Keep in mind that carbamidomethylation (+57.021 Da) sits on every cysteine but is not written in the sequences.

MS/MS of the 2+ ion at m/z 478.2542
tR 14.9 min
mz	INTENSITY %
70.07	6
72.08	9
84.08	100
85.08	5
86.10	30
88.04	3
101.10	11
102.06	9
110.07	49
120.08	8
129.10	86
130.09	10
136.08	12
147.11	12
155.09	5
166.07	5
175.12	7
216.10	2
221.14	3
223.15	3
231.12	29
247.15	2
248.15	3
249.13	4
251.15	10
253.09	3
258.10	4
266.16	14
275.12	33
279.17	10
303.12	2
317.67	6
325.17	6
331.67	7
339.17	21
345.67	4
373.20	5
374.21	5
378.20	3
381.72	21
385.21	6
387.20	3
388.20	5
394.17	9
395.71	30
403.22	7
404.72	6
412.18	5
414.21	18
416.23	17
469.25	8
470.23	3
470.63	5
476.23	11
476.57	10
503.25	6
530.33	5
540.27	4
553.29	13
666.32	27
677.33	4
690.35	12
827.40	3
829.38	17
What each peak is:
279.17 → y2
416.23 → y3
553.29 → y4
690.35 → y5
345.67 → y5(2+)
827.40 → y6
414.21 → y6(2+)
266.16 → b2
403.22 → b3
540.27 → b4
677.33 → b5
339.17 → b5(2+)
395.71 → b6(2+)
248.15 → b2-H2O
249.13 → b2-NH3
385.21 → b3-H2O
387.20 → b6-NH3(2+)
469.25 → prec-H2O(2+)
412.18 → int. HHH
84.08 → K-NH3 immonium
86.10 → L/I immonium
110.07 → H immonium
120.08 → F immonium
Match: KHHHHLF
Probability correct: 99%
PTMs: none; Elemental formula: C45H62N16O8; Precursor error: +0.2 ppm; Residues the ladder does not order: none

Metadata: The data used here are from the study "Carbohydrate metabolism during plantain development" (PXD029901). Sample species: Musa AAB Group. Lyophilized fruit pulp; phenol extraction with ammonium acetate precipitation; 20 µg protein trypsin digested, C18 spin column cleanup; Ultimate 3000 UPLC with Q Exactive Orbitrap; label-free quantification in Progenesis with Mascot search. Sample details: material: fruit pulp; extract: phenol extraction, ammonium acetate precipitation, tryptic digest. The digest was prepared with trypsin. Tandem mass spectra were obtained on Q Exactive.